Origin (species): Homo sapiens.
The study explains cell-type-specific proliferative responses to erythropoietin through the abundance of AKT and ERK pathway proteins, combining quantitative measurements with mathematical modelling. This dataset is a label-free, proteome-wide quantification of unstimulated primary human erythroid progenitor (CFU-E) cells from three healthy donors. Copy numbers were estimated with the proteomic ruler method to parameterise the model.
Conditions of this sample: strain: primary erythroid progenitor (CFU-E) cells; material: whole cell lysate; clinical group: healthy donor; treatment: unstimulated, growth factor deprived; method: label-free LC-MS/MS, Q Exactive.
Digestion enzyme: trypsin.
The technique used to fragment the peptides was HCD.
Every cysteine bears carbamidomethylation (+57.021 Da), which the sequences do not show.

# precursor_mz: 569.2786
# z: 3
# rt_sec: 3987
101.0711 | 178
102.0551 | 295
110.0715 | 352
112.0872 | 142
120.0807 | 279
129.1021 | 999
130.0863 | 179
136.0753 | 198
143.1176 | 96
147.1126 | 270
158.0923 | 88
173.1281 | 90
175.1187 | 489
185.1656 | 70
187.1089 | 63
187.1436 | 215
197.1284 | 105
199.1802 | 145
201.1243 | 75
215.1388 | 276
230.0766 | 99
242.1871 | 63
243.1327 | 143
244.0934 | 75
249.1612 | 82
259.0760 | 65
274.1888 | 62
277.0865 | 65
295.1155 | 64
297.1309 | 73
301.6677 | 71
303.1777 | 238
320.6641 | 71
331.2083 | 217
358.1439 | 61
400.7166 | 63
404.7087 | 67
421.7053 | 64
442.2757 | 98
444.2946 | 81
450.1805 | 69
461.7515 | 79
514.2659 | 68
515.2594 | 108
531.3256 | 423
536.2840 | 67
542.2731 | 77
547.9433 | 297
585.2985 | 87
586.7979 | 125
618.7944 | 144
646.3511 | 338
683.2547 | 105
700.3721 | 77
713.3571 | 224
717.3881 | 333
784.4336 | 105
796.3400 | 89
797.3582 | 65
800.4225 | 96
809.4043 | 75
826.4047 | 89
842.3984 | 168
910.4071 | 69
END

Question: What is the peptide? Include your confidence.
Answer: IERDAQEM[Oxidation]ADSLGVR (near certain, 99%)

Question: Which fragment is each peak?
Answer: 101.0711 -> immonium Q, 102.0551 -> immonium E, 112.0872 -> immonium R-NH3, 158.0923 -> y1-NH3, 175.1187 -> y1, 215.1388 -> a2, 243.1327 -> b2, 274.1888 -> y2, 331.2083 -> y3, 421.7053 -> b7++, 444.2946 -> y4, 514.2659 -> b4, 531.3256 -> y5, 547.9433 -> precursor-CH4SO+++, 585.2985 -> b5, 646.3511 -> y6, 713.3571 -> b6, 717.3881 -> y7, 800.4225 -> y8-CH4SO, 842.3984 -> b7